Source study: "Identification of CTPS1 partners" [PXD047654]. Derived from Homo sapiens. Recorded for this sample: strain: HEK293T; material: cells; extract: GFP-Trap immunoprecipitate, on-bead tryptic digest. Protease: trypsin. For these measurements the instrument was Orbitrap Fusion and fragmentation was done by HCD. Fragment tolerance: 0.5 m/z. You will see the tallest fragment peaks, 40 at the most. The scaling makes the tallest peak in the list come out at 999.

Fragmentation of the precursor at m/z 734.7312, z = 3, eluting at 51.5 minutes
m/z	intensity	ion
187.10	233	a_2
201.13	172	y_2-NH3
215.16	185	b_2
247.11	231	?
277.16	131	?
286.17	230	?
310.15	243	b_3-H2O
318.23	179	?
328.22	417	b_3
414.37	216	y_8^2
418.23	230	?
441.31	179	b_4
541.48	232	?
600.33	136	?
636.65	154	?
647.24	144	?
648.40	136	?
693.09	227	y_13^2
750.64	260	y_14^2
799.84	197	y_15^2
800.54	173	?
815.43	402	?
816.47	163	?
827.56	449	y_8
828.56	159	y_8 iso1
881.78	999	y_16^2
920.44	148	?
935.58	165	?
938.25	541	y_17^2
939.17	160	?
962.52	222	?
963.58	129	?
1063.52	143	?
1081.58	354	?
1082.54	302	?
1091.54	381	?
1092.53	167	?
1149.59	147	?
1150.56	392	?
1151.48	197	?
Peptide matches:
- (+42.01)-ATLIYVDKENGEPGTRVVAK [90%]
Molecular formula: C97H160N26O32
Monoisotopic mass: 2201.1692 Da
Precursor mass error: +1.2 ppm
Intensity explained: 45%
Bonds covered: 7 of 19
Organism: Homo sapiens
Neutral mass: 2201.172 Da
Stretches of unproven order: A1-T2, K8-E12, P13-K20